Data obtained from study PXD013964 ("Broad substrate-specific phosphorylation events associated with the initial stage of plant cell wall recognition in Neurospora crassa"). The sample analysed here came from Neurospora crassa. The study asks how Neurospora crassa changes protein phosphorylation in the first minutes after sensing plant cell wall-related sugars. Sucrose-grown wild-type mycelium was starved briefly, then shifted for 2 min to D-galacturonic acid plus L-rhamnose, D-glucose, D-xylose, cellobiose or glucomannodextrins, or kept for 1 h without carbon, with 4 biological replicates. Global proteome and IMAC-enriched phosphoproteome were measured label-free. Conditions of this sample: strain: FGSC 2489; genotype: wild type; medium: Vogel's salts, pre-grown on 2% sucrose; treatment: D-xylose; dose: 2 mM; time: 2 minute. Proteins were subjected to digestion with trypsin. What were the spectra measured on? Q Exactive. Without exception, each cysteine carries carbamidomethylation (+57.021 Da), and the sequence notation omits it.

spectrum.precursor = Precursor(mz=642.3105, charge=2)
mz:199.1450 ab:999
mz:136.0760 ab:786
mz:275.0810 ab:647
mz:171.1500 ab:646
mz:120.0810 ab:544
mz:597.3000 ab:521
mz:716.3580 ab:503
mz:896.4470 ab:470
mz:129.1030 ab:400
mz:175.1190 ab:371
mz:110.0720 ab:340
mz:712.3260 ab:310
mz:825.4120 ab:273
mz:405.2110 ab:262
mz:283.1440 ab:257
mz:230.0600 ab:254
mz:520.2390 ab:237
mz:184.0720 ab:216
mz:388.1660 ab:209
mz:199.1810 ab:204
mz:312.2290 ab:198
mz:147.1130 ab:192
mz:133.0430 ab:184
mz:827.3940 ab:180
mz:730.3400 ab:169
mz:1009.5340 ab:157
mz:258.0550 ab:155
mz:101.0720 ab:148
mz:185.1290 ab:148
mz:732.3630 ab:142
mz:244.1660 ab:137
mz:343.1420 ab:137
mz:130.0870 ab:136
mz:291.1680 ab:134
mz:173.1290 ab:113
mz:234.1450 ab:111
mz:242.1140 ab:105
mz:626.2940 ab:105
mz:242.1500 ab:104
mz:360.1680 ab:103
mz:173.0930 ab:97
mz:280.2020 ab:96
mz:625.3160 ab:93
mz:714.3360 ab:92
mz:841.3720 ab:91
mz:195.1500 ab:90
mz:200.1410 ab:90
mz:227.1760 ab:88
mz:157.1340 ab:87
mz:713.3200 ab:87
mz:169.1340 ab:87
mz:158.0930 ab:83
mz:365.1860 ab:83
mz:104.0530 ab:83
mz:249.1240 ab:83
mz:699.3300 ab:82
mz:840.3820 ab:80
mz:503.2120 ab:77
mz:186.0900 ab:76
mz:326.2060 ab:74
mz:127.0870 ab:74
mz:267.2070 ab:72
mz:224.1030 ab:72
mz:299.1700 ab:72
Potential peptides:
1. CNIALDTGYTR (90%)
Modifications: only the fixed ones
Monoisotopic mass: 1282.5976 Da
Explained intensity: 33%
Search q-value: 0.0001
Residues the ladder does not order: C1-N2, T7-T10
Assigned peaks: 133.0430 -> a1; 136.0760 -> imm Y; 158.0930 -> y1-NH3; 175.1190 -> y1; 258.0550 -> b2-NH3; 275.0810 -> b2; 299.1700 -> int. NIA; 360.1680 -> a3; 388.1660 -> b3; 597.3000 -> y5; 712.3260 -> y6; 825.4120 -> y7; 896.4470 -> y8; 1009.5340 -> y9